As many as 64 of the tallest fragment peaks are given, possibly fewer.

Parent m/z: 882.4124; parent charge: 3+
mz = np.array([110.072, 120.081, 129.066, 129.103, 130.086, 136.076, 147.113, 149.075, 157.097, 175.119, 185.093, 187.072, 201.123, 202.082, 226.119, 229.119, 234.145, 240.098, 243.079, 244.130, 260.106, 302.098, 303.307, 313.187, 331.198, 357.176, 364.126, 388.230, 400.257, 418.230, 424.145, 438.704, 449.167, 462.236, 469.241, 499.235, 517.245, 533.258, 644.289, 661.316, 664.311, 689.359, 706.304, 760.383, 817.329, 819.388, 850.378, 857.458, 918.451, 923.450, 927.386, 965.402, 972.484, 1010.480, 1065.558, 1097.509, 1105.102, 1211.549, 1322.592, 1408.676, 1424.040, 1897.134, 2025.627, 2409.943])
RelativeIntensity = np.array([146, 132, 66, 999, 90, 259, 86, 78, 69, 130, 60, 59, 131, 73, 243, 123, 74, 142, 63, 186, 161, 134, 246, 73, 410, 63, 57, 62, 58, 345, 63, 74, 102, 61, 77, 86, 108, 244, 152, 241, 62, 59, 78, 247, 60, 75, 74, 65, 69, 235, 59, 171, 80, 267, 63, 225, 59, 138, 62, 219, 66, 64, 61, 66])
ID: MQKEFGEDLVEQNSSYVQDSPSK, high, 99%
Mods: none
Molecular formula: C112H173N29O43S
Monoisotopic mass: 2644.1963 Da
Mass error: +7.2 ppm
Intensity explained: 68%
Bond coverage: 16 of 22
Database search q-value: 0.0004
Species: Mus musculus
Observed mass: 2644.215 Da
Fragment assignments: 129.103 = y1-H2O, 331.198 = y3, 418.230 = y4, 1010.480 = y9, 136.076 = imm(Y), 760.383 = y7, 533.258 = y5, 661.316 = y6, 923.450 = y8, 1097.509 = y10, 965.402 = b8, 260.106 = b2, 644.289 = y6-NH3, 1211.549 = y11, 302.098 = internal GED, 120.081 = imm(F), 201.123 = internal DL-CO, 229.119 = internal DL, 517.245 = b4, 449.167 = internal FGED, 130.086 = y1-NH3, 499.235 = b4-H2O, 147.113 = y1, 234.145 = y2, 850.378 = b7, 202.082 = internal NS, 313.187 = y3-H2O, 157.097 = y3-H2O++, 243.079 = b2-NH3, 357.176 = internal VEQ, 1322.592 = y12-NH3, 664.311 = b5, 462.236 = internal KEFG, 185.093 = internal SP, 187.072 = internal GE

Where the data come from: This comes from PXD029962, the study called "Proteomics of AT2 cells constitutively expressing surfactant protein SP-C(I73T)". This sample is of Mus musculus origin. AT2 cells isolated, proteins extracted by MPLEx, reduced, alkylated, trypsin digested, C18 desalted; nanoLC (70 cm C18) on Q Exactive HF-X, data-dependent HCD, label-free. Peptides were generated by digestion with trypsin. Method used for fragmentation: HCD.